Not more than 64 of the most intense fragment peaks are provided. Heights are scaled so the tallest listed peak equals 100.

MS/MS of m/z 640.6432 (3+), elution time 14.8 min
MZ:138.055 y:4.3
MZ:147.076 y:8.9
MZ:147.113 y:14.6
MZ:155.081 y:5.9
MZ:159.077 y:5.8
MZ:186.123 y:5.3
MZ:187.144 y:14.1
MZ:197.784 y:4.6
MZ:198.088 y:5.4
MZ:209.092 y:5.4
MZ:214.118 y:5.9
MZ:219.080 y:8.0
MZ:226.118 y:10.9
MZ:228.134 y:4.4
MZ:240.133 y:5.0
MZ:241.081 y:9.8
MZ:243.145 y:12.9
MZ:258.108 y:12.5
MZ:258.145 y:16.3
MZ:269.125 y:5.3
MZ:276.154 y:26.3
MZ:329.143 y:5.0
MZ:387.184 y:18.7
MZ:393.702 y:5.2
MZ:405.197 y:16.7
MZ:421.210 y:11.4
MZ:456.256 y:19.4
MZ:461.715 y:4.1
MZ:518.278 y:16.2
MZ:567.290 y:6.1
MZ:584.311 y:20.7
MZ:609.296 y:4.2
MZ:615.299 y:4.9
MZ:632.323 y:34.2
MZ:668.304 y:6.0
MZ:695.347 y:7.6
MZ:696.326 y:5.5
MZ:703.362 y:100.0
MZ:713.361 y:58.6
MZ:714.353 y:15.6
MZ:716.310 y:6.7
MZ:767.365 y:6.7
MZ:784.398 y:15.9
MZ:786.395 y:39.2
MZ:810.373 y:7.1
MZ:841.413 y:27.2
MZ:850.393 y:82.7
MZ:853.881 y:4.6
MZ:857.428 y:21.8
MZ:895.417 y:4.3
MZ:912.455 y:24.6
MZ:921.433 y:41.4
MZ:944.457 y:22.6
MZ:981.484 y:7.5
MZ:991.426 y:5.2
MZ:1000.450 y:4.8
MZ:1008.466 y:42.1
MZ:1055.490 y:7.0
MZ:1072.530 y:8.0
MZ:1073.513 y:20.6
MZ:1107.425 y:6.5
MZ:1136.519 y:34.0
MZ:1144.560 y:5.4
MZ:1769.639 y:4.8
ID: NKNVQEAGASAM(+15.99)ANLEEK
Estimated confidence: 99%
Could also be: none close
Modifications: oxidation on M12
Calculated mass: 1918.9055 Da
Explained intensity: 78%
Bonds covered: 15 of 17
From protein: Importin N-terminal domain-containing protein (SMACR_02551, A0A8S8ZGY0)
Position in protein: 532-549
Organism: Sordaria macrospora
Order not shown by the fragments: N1-K2, N3-V4
Annotation: 147.11 (y_1+); 159.08 (internal AS); 186.12 (internal NV-CO); 214.12 (internal NV); 219.08 (internal AM(+15.99)); 226.12 (b_2-NH3+); 228.13 (internal VQ); 243.15 (b_2+); 258.11 (internal QE); 258.15 (y_2-H2O+); 276.15 (y_2+); 329.14 (internal QEA); 387.18 (y_3-H2O+); 405.20 (y_3+); 421.21 (b_8++); 456.26 (b_4+); 518.28 (y_4+); 567.29 (b_5-NH3+); 584.31 (b_5+); 615.30 (y_5-NH3+); 632.32 (y_5+); 695.35 (b_6-H2O+); 696.33 (b_6-NH3+); 703.36 (y_6+); 713.36 (b_6+); 767.37 (b_7-NH3+); 784.40 (b_7+); 786.40 (y_7-CH4SO+); 841.41 (b_8+); 850.39 (y_7+); 895.42 (b_9-NH3+); 912.46 (b_9+); 921.43 (y_8+); 981.48 (b_10-H2O+); 991.43 (y_9-NH3+); 1008.47 (y_9+); 1072.53 (y_11-CH4SO+); 1136.52 (y_11+)

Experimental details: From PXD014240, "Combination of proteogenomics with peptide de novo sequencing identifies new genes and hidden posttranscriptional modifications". The sample was obtained from Sordaria macrospora. The digestion used trypsin.